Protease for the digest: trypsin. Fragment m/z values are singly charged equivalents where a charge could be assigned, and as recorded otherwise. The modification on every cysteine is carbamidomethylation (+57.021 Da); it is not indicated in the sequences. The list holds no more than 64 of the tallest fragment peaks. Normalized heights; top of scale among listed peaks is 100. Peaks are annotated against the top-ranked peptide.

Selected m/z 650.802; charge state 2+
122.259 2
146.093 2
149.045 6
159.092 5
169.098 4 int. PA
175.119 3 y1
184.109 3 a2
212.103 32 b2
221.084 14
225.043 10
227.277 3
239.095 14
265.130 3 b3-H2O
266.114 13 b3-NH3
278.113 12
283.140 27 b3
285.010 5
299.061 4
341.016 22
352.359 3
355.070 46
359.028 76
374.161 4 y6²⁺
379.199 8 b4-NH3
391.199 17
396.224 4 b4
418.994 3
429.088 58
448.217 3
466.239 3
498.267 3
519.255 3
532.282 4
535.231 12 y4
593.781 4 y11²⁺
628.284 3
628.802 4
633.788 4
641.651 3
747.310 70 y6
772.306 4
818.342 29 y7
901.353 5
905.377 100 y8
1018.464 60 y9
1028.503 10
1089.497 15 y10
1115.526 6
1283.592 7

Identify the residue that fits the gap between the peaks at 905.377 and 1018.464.
Gap of 113.087 observed, consistent with residue mass 113.084 for leucine or isoleucine (L/I).

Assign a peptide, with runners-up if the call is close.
{"NPALSAPDECAR": "99%"}

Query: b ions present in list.
b2, b3 and b4.

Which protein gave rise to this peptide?
Uncharacterized protein LOC118266894 isoform X1 (LOC118266894, A0A9R0D0R8, Spodoptera frugiperda), residues 144 to 155; the same sequence is also encoded elsewhere (other genes: 2).